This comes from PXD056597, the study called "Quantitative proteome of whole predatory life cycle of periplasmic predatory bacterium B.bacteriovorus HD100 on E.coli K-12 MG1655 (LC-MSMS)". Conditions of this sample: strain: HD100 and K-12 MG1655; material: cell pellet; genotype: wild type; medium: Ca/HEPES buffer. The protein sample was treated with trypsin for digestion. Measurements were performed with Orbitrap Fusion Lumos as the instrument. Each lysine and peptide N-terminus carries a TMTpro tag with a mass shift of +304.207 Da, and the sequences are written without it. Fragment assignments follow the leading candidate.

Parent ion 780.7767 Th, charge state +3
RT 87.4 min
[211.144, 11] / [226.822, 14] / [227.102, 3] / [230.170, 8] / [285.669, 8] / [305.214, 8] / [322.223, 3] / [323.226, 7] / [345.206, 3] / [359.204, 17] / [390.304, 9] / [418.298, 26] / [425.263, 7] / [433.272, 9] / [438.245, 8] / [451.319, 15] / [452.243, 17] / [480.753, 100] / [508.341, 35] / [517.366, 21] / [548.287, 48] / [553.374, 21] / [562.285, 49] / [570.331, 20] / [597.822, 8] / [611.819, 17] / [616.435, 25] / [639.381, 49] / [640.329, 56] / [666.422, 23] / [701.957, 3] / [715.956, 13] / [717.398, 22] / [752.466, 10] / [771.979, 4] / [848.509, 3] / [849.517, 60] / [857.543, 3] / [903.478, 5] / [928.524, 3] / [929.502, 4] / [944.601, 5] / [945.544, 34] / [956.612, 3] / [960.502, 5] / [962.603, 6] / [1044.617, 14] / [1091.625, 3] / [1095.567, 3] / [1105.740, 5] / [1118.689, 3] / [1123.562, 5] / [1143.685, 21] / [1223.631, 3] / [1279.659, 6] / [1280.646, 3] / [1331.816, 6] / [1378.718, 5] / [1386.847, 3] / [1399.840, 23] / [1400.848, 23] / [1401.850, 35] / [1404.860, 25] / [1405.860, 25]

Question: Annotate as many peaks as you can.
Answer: 211.144 = internal LP, 285.669 = b2++, 305.214 = intact tag, 359.204 = b3++, 425.263 = y5++, 433.272 = b1, 451.319 = y1, 452.243 = b4++, 480.753 = b5++, 508.341 = y2, 562.285 = b6++, 570.331 = b2, 611.819 = b7++, 639.381 = y3, 640.329 = b8++, 717.398 = b3, 752.466 = y4, 849.517 = y5, 903.478 = b4, 960.502 = b5, 962.603 = y6, 1095.567 = a6, 1118.689 = y8, 1123.562 = b6, 1279.659 = b8, 1378.718 = b9

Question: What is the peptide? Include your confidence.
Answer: QHFWGYVGVLPIMGK
Probability correct: 0.99
Lower-ranked matches: none

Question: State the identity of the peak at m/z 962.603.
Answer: m/z 962.603 = y6; the last 6 residues (LPIMGK), charge 1+.

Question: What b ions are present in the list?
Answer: b1, b2, b3, b4, b5, b6, b7, b8 and b9.